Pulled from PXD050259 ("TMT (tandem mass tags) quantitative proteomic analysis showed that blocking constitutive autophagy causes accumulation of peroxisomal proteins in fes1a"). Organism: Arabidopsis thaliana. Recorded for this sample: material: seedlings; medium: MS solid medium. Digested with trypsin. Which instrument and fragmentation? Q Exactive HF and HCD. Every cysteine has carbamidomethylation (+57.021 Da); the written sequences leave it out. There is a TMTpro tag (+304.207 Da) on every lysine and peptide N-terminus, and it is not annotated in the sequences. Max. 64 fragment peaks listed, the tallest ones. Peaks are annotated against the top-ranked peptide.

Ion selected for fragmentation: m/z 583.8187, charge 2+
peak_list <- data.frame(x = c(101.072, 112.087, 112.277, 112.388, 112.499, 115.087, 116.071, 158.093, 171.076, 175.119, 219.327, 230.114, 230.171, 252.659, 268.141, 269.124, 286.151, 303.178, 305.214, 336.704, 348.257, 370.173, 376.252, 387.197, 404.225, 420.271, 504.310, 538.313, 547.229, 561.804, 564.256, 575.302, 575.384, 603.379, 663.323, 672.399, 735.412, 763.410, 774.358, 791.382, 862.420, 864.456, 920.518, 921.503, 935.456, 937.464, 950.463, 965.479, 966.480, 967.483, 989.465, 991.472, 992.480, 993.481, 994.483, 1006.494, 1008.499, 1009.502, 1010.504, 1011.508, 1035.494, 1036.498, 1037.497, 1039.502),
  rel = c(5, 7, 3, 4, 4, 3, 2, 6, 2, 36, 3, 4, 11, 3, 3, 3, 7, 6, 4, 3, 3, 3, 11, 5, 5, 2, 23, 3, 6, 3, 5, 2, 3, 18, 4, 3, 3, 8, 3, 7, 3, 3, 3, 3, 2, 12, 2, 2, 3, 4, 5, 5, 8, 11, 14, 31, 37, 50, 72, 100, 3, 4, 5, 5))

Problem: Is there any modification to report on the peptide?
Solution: No modifications to list.

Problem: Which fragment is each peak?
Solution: {"101.072": "immonium Q", "112.087": "immonium R-NH3", "158.093": "y1-NH3", "175.119": "y1", "286.151": "y2-NH3", "303.178": "y2", "305.214": "intact tag", "348.257": "a1", "376.252": "b1", "387.197": "y3-NH3", "404.225": "y3", "504.310": "b2", "547.229": "y4-NH3", "564.256": "y4", "575.302": "prec-NH3++", "575.384": "a3", "603.379": "b3", "663.323": "y5", "735.412": "a4", "763.410": "b4", "774.358": "y6-NH3", "791.382": "y6", "864.456": "b5"}

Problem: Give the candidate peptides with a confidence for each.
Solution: AQVCTQR
Conf.: 0.99

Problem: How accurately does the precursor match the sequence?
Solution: Calc. m/z 583.8172, error +2.6 ppm.